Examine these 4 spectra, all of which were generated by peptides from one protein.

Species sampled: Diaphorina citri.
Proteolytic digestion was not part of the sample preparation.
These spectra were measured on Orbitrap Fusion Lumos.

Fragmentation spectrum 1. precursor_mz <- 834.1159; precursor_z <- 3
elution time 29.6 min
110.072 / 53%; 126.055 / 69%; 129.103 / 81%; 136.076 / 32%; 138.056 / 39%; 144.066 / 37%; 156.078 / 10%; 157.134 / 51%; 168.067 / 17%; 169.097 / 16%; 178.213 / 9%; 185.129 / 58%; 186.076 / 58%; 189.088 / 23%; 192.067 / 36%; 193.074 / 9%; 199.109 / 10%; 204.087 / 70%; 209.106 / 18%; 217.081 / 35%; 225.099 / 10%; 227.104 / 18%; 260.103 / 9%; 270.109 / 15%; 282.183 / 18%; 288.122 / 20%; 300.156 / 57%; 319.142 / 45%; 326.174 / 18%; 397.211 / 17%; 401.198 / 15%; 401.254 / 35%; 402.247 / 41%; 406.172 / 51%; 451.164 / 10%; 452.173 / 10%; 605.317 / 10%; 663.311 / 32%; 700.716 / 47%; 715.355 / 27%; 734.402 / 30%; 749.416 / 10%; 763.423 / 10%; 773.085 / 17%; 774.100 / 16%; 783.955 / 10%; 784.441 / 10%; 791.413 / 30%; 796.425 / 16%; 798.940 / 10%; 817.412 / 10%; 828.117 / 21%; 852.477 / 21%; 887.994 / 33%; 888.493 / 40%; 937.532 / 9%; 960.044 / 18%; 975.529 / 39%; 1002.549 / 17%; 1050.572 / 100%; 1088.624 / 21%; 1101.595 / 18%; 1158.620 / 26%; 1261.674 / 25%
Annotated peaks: 319.142 -> y2 +HY; 406.172 -> y3 +S; 663.311 -> y6 +SAV; 791.413 -> y7 +K; 975.529 -> y9 +AL; 1088.624 -> y10 +L; 783.955 -> y15^2; 852.477 -> y16^2 +H; 887.994 -> y17^2 +A; 937.532 -> y18^2 +V; 1050.572 -> y20^2 +PE; 734.402 -> y21^3 +T; 1158.620 -> y22^2 +D; 796.425 -> y23^3 +A; 185.129 -> b2 +LA; 300.156 -> b3 +D; 401.198 -> b4 +T; 763.423 -> b15^2; 798.940 -> b16^2 +A; 157.134 -> a2; 828.117 -> precursor-H2O^3; 189.088 -> internal DT-CO; 199.109 -> internal TP; 209.106 -> internal AH; 217.081 -> internal DT; 225.099 -> internal SH; 227.104 -> internal PE; 270.109 -> internal ADT-H2O; 288.122 -> internal ADT; 326.174 -> internal PEV; 397.211 -> internal PEVA; 110.072 -> H immonium; 136.076 -> Y immonium; 888.493 -> y17^2 isotope
Candidate: LADTPEVAHAKAAHLALKSAVSHY [99%]

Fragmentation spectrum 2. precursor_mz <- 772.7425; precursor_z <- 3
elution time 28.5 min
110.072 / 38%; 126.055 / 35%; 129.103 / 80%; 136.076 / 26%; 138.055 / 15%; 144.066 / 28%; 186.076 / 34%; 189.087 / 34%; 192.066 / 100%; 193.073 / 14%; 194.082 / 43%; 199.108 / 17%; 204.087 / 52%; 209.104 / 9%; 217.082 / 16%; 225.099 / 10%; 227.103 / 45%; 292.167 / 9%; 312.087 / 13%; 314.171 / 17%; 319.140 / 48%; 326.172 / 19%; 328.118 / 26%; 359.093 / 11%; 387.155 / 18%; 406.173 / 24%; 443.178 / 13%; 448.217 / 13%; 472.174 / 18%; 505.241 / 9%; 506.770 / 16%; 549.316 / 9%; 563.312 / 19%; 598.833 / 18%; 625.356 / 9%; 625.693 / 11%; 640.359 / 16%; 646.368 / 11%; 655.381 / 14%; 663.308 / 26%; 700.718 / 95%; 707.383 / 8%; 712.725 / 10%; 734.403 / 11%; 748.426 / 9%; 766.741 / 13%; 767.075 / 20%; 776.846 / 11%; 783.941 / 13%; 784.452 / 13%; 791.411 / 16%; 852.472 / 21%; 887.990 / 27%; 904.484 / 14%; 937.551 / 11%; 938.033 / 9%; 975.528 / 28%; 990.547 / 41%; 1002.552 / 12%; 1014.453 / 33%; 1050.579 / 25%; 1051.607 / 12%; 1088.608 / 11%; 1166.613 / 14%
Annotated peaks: 319.140 -> y2 +HY; 406.173 -> y3 +S; 505.241 -> y4 +V; 663.308 -> y6 +SA; 791.411 -> y7 +K; 904.484 -> y8 +L; 975.528 -> y9 +A; 1088.608 -> y10 +L; 748.426 -> y14^2; 783.941 -> y15^2 +A; 852.472 -> y16^2 +H; 887.990 -> y17^2 +A; 1050.579 -> y20^2 +PEV; 700.718 -> y20^3; 734.403 -> y21^3 +T; 217.082 -> b2 +DT; 443.178 -> b4 +PE; 990.547 -> b20-H2O^2; 189.087 -> a2; 766.741 -> precursor-H2O^3; 767.075 -> precursor-NH3^3; 326.172 -> internal PEV; 110.072 -> H immonium; 136.076 -> Y immonium
Candidate: DTPEVAHAKAAHLALKSAVSHY [99%]

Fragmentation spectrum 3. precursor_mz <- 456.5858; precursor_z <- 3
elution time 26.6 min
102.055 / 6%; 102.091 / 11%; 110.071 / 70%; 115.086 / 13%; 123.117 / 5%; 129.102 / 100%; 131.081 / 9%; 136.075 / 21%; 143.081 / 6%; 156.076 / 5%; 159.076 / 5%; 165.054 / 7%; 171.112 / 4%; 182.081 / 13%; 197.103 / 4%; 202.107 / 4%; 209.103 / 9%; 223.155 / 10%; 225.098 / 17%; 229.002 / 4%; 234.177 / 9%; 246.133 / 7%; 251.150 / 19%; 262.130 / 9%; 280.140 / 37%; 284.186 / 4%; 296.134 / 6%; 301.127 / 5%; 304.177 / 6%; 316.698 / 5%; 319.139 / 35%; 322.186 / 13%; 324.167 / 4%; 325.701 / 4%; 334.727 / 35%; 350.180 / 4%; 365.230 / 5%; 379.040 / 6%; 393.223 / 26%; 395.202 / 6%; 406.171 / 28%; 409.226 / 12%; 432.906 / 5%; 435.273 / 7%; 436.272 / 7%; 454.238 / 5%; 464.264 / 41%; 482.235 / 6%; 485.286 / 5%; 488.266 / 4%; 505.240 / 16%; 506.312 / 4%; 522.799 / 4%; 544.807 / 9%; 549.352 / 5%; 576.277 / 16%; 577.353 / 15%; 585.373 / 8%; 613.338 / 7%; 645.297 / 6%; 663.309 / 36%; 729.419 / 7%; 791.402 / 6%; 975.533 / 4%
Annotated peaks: 182.081 -> y1 +Y; 319.139 -> y2 +H; 406.171 -> y3 +S; 505.240 -> y4 +V; 576.277 -> y5 +A; 663.309 -> y6 +S; 791.402 -> y7 +K; 975.533 -> y9 +AL; 488.266 -> y9^2; 544.807 -> y10^2 +L; 613.338 -> y11^2 +H; 409.226 -> y11^3; 432.906 -> y12^3 +A; 143.081 -> b2 +AA; 280.140 -> b3 +H; 393.223 -> b4 +L; 464.264 -> b5 +A; 301.127 -> y2-H2O; 645.297 -> y6-H2O; 262.130 -> b3-H2O; 115.086 -> a2; 365.230 -> a4; 131.081 -> internal SA-CO; 159.076 -> internal SA; 171.112 -> internal AV; 197.103 -> internal SH-CO; 209.103 -> internal AH; 223.155 -> internal HL-CO; 225.098 -> internal SH; 251.150 -> internal HL; 322.186 -> internal AHL; 324.167 -> internal VSH; 395.202 -> internal AVSH; 435.273 -> internal HLAL; 110.071 -> H immonium; 136.075 -> Y immonium
Candidate: AAHLALKSAVSHY [99%]

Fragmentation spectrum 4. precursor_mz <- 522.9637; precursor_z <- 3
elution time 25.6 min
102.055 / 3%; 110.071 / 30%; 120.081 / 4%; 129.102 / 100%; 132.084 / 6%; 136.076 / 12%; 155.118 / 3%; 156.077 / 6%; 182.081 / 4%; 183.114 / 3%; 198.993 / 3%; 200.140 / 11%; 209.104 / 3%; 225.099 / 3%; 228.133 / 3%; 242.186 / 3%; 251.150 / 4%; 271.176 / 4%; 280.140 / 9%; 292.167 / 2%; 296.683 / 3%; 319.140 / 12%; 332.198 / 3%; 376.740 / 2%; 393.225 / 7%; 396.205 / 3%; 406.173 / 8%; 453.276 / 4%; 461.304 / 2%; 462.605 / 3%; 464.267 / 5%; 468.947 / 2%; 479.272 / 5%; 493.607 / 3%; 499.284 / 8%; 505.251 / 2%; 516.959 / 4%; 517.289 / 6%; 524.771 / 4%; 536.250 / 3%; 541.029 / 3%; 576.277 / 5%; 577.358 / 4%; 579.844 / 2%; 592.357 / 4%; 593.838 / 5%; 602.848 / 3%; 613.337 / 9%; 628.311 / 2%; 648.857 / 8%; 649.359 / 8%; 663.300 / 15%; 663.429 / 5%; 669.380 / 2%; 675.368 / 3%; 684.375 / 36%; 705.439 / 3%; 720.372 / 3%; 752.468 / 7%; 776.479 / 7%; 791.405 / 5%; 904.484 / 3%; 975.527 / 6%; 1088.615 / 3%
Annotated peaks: 182.081 -> y1 +Y; 319.140 -> y2 +H; 406.173 -> y3 +S; 576.277 -> y5 +AV; 791.405 -> y7 +KS; 396.205 -> y7^2; 904.484 -> y8 +L; 975.527 -> y9 +A; 1088.615 -> y10 +L; 613.337 -> y11^2 +H; 648.857 -> y12^2 +A; 684.375 -> y13^2 +A; 499.284 -> y14^3 +K; 200.140 -> b2 +AK; 271.176 -> b3 +A; 479.272 -> b5 +AH; 592.357 -> b6 +L; 296.683 -> b6^2; 332.198 -> b7^2 +A; 776.479 -> b8 +L; 675.368 -> y13-H2O^2; 183.114 -> b2-NH3; 516.959 -> precursor-H2O^3; 517.289 -> precursor-NH3^3; 209.104 -> internal AH; 225.099 -> internal SH; 242.186 -> internal LK; 251.150 -> internal HL; 280.140 -> internal AAH; 393.225 -> internal AAHL; 110.071 -> H immonium; 136.076 -> Y immonium; 649.359 -> y12^2 isotope
Candidate: AKAAHLALKSAVSHY [99%]

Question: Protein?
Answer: RNA-binding protein 14-like (LOC103514029, A0A3Q0J847).

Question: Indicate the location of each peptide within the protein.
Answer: LADTPEVAHAKAAHLALKSAVSHY (182-205), DTPEVAHAKAAHLALKSAVSHY (184-205), AKAAHLALKSAVSHY (191-205), AAHLALKSAVSHY (193-205).

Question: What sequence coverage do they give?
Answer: That is 24 of 567 residues, so 4%.